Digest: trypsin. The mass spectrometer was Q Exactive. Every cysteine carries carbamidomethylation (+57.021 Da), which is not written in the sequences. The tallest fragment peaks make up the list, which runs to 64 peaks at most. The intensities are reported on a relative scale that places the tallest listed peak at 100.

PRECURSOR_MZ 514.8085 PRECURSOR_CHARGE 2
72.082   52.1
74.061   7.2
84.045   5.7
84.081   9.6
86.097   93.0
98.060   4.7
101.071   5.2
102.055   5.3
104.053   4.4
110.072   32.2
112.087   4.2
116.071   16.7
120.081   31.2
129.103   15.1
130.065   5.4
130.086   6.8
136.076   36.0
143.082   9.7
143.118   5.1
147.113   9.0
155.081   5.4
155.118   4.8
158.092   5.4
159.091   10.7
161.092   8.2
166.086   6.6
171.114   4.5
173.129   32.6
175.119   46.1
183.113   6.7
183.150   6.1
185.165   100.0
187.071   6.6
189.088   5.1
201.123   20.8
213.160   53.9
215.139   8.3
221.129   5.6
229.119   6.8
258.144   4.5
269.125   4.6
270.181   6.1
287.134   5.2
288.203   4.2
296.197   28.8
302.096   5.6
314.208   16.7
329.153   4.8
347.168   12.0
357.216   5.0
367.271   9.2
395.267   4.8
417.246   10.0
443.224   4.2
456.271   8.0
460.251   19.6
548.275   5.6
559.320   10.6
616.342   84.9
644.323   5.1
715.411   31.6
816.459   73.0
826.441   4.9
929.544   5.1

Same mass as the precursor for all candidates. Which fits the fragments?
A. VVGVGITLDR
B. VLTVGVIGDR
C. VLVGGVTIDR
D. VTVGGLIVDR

B
The counts of b and y ions that match are 2 for A, 10 for B, 4 for C and 4 for D.

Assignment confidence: 0.99
Peak annotations: V immonium (72.08) | T immonium (74.06) | L/I immonium (86.10) | R-NH3 immonium (112.09) | internal-IG-CO (143.12) | y1-NH3 (158.09) | internal-IG (171.11) | internal-TV-CO (173.13) | y1 (175.12) | internal-TV-H2O (183.11) | a2 (185.17) | internal-TV (201.12) | b2 (213.16) | internal-LT (215.14) | internal-TVG (258.14) | internal-GVI (270.18) | b3-H2O (296.20) | b3 (314.21) | y3 (347.17) | internal-TVGV (357.22) | b4-H2O (395.27) | y4-NH3 (443.22) | y9-H2O 2+ (456.27) | y4 (460.25) | y5 (559.32) | y6 (616.34) | y7 (715.41) | y8 (816.46) | y9 (929.54)